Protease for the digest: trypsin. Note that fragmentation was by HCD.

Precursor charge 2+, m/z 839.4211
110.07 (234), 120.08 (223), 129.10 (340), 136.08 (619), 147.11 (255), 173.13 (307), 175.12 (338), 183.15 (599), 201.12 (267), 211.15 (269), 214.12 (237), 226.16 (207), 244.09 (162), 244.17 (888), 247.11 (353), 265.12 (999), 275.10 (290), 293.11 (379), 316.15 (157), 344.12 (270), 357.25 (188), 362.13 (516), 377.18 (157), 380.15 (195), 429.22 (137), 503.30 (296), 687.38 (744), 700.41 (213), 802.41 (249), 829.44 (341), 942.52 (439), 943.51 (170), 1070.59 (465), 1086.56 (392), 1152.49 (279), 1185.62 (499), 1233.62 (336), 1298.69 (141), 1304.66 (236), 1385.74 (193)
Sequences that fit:
#1 EYSLDGALENTQLPK	almost certain
Mods: none | Monoisotopic mass: 1676.8257 Da | Mass error: +1.1 ppm | Share of listed intensity explained: 64%
Annotated peaks: y1 (147.11); y2 (244.17); y3 (357.25); y7 (829.44); y8 (942.52); y10 (1070.59); y11 (1185.62); y12 (1298.69); y13 (1385.74); b2 (293.11); b3 (380.15); y1-H2O (129.10); y2-H2O (226.16); b2-H2O (275.10); b3-H2O (362.13); a2 (265.12); internal-SL-CO (173.13); internal-LP-CO (183.15); internal-SL (201.12); internal-LP (211.15); internal-EN (244.09); internal-SLD (316.15); Imm-Y (136.08)